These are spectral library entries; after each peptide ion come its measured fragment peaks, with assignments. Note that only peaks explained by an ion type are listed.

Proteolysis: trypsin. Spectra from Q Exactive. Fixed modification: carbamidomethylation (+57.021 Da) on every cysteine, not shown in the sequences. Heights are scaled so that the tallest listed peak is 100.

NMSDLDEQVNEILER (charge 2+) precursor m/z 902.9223
104.052 [31] <M immonium>
175.118 [100] <y1>
201.123 [12] <int DL-CO>
203.066 [11] <int SD>
218.095 [96] <a2>
229.063 [40] <b2-NH3>
229.118 [17] <int DL>
244.092 [7] <int NE>
246.090 [82] <b2>
304.160 [34] <y2>
315.111 [8] <b3-H2O>
316.095 [14] <b3-NH3>
333.120 [11] <b3>
357.176 [9] <int EQV>
417.243 [45] <y3>
448.148 [17] <b4>
530.328 [39] <y4>
659.371 [9] <y5>
773.413 [95] <y6>
872.478 [90] <y7>
982.540 [11] <y8-H2O>
983.525 [14] <y8-NH3>
1000.530 [60] <y8>
1111.570 [19] <y9-H2O>
1129.583 [82] <y9>
1244.621 [89] <y10>
1357.670 [23] <y11>
1472.709 [28] <y12>
1559.726 [41] <y13>
Confidence: very strong

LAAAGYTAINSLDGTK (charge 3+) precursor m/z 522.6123
115.087 [11] <int AA-CO>
129.103 [52] <y1-H2O>
130.087 [27] <y1-NH3>
136.076 [89] <Y immonium>
143.082 [24] <int AA>
147.113 [49] <y1>
157.134 [38] <a2>
173.129 [23] <int SL-CO>
183.114 [8] <int SL-H2O>
185.129 [49] <b2>
200.102 [7] <int AAG>
201.124 [10] <int SL>
202.083 [15] <int NS>
228.135 [12] <int IN>
248.161 [14] <y2>
256.166 [14] <b3>
271.140 [7] <int AAAG>
305.182 [61] <y3>
393.177 [9] <int AGYT>
402.199 [8] <y4-H2O>
420.209 [47] <y4>
620.327 [56] <y6>
630.320 [16] <b7-H2O>
716.356 [12] <y7-H2O>
717.341 [26] <y7-NH3>
734.370 [100] <y7>
847.448 [13] <y8>
1019.537 [8] <y10>
Confidence: very strong

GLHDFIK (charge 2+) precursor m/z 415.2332
110.072 [100] <H immonium>
120.081 [38] <F immonium>
129.102 [55] <y1-H2O>
130.087 [66] <y1-NH3>
143.118 [52] <a2>
147.113 [56] <y1>
171.113 [2] <b2>
233.165 [5] <int FI-CO>
235.108 [9] <int DF-CO>
251.149 [3] <int LH>
253.093 [56] <int HD>
260.198 [12] <y2>
261.161 [2] <int FI>
263.103 [11] <int DF>
290.161 [16] <b3-H2O>
308.171 [10] <b3>
366.180 [2] <int LHD>
407.265 [11] <y3>
423.199 [36] <b4>
513.242 [12] <int LHDF>
522.291 [12] <y4>
570.264 [9] <b5>
659.345 [37] <y5>
Confidence: very strong